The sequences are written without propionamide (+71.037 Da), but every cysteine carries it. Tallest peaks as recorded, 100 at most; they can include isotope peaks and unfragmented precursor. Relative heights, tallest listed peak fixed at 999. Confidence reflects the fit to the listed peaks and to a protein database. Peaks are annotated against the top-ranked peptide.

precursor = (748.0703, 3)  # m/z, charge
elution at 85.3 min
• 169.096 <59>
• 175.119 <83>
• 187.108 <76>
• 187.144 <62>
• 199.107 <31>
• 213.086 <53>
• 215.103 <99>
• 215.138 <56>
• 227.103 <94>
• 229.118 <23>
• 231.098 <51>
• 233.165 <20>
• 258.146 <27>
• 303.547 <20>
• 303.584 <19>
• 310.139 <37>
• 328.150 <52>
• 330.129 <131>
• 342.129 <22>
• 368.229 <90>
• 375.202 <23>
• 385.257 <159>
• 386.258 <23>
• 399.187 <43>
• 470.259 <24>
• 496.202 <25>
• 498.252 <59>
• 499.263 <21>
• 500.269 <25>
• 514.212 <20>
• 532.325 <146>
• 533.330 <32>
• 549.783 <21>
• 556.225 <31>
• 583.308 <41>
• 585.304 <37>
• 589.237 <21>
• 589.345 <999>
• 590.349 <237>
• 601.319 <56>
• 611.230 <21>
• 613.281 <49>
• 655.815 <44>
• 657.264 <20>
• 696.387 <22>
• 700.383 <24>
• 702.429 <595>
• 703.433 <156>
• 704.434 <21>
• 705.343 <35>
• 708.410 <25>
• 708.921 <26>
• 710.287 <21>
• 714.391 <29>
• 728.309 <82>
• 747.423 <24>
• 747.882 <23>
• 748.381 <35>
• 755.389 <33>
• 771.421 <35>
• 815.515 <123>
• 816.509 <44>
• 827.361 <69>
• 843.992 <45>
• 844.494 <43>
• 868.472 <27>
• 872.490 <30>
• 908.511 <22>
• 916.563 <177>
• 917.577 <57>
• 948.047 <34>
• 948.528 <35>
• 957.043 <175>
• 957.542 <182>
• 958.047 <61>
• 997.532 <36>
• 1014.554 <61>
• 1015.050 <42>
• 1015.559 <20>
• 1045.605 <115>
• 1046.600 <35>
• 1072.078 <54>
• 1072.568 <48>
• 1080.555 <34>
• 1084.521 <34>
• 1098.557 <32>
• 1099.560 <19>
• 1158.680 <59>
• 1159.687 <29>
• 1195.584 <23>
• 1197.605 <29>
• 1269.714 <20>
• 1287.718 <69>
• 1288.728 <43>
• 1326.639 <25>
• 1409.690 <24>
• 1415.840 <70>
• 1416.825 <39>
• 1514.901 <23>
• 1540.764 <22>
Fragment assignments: y1 +R = 175.119; y3 +PL = 385.257; y4 +F = 532.325; y5 +G = 589.345; y6 +L = 702.429; y7 +L = 815.515; y8 +T = 916.563; y9 +E = 1045.605; y10 +L = 1158.680; y11 +E = 1287.718; y12 +K = 1415.840; y12++ = 708.410; y13 +V = 1514.901; y15++ +TA = 843.992; y16++ +E = 908.511; y17++ +P = 957.043; y18++ +D = 1014.554; y19++ +D = 1072.078; b2 +VD = 215.103; b3 +D = 330.129; b5 +PE = 556.225; b6 +T = 657.264; b7 +A = 728.309; b10 +VKE = 1084.521; b11 +L = 1197.605; b12 +E = 1326.639; b14 +TL = 1540.764; y3-NH3 = 368.229; y11-H2O = 1269.714; y17-H2O++ = 948.047; y17-NH3++ = 948.528; b7-H2O = 710.287; b13-H2O = 1409.690; b13-H2O++ = 705.343; a2 = 187.108; int. TL-CO = 187.144; int. PE-CO = 199.107; int. DP = 213.086; int. TL = 215.138; int. PE = 227.103; int. ET = 231.098; int. KE = 258.146; int. PET-H2O = 310.139; int. PET = 328.150; int. DPE = 342.129; int. PETA = 399.187; int. PETAV = 498.252; int. KELE = 500.269; y3 isotope = 386.258; y4 isotope = 533.330; y5 isotope = 590.349; y6 isotope = 703.433; y6 2nd isotope = 704.434; y15++ isotope = 844.494; y17++ isotope = 957.542; y17++ 2nd isotope = 958.047; y18++ isotope = 1015.050; y18++ 2nd isotope = 1015.559; y9 isotope = 1046.600; y10 isotope = 1159.687; y11 isotope = 1288.728
Matches:
1) VDDPETAVKELETLLGFPLR (confidence 99%)
Modifications: none
Calculated monoisotopic mass: 2241.1893 Da
Bond coverage: 18 of 19
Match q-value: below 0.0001
Protein: Acyl-CoA dehydrogenase family member 10 (LOC511425, A0AAA9TJ26)
Order not shown by the fragments: P18-L19

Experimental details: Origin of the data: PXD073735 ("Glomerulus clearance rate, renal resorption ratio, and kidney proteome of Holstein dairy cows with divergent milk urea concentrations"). Sample from Bos taurus. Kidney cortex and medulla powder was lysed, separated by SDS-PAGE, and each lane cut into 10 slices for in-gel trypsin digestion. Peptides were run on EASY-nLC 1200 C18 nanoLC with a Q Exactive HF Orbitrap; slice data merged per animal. Proteins were digested with trypsin. Spectra were acquired on Q Exactive HF.